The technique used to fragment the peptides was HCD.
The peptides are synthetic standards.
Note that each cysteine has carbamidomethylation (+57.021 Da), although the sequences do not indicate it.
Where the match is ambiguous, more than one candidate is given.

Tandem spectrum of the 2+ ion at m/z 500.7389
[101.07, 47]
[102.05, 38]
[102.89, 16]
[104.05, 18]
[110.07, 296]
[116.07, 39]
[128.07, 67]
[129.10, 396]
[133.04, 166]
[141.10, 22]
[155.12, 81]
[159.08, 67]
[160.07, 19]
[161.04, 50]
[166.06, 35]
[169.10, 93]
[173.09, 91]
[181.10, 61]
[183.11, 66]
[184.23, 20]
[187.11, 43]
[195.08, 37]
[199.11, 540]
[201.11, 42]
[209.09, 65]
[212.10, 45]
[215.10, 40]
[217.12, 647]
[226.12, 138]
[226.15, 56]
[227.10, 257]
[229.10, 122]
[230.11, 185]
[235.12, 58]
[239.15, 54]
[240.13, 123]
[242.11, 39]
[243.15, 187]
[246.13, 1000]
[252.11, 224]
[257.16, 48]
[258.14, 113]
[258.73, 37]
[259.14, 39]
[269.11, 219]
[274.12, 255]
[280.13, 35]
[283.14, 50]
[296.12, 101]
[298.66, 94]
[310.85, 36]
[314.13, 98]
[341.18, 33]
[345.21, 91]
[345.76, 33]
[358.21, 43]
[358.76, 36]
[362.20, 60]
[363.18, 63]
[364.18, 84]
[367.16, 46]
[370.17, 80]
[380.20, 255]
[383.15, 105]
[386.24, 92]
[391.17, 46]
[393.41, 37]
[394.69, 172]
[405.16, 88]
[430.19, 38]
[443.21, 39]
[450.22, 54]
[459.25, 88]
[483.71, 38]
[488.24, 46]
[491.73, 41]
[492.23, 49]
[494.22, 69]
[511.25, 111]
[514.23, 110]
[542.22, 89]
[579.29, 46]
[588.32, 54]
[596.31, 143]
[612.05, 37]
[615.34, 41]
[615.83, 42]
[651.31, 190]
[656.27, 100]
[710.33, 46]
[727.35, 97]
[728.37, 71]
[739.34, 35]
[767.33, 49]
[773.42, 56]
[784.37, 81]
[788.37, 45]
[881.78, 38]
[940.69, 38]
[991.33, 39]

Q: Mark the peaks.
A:
- 102.05: y1-H2O
- 104.05: immonium M
- 110.07: immonium H
- 133.04: a1
- 199.11: y2-H2O
- 217.12: y2
- 226.15: int. KP
- 243.15: int. NK
- 246.13: a2
- 252.11: int. HN
- 269.11: int. MH
- 274.12: b2
- 298.66: y5^2
- 345.21: y3
- 364.18: y6^2
- 380.20: int. HNK
- 383.15: int. MHN
- 405.16: b3
- 459.25: y4
- 491.73: parent-H2O^2
- 492.23: parent-NH3^2
- 511.25: int. MHNK
- 514.23: a4
- 542.22: b4
- 579.29: y5-NH3
- 596.31: y5
- 656.27: b5
- 710.33: y6-NH3
- 727.35: y6
- 767.33: b6-NH3
- 784.37: b6

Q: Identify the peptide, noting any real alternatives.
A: CLMHNKPT
Match confidence: confident

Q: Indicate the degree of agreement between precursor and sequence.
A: Since the calculated m/z is 500.7388, the error works out to +0.2 ppm.